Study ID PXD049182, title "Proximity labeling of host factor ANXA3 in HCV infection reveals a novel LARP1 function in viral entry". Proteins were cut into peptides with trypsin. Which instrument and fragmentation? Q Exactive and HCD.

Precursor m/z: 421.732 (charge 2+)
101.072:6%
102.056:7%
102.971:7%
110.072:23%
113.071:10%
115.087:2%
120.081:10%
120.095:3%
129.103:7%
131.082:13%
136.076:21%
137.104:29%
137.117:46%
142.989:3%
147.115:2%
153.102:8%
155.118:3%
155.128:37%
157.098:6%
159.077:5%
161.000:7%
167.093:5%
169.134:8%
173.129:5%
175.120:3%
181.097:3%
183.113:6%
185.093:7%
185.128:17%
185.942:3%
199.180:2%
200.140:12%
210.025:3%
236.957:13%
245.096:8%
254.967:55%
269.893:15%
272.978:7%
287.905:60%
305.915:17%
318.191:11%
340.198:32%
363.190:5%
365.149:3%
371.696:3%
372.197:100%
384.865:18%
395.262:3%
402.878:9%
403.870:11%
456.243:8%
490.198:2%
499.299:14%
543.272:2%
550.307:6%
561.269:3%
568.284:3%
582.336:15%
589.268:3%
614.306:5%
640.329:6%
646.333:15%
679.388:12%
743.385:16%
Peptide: VPM(+15.99)TSGVK(+8.01), probability 99%
Elemental formula: C29[13C]6H63N7[15N]2O12S
Intensity explained: 38%
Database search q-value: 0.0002
Order taken from the database: T4-G6
Marked peaks: 372.197 y7(2+), 137.117 y1-18, 155.128 y1, 340.198 y7-64(2+), 743.385 y7, 582.336 y6-64, 646.333 y6, 499.299 y5, 679.388 y7-64, 169.134 a2, 363.190 y7-18(2+), 589.268 b6, 561.269 a6, 490.198 PM(+15.99)TSG internal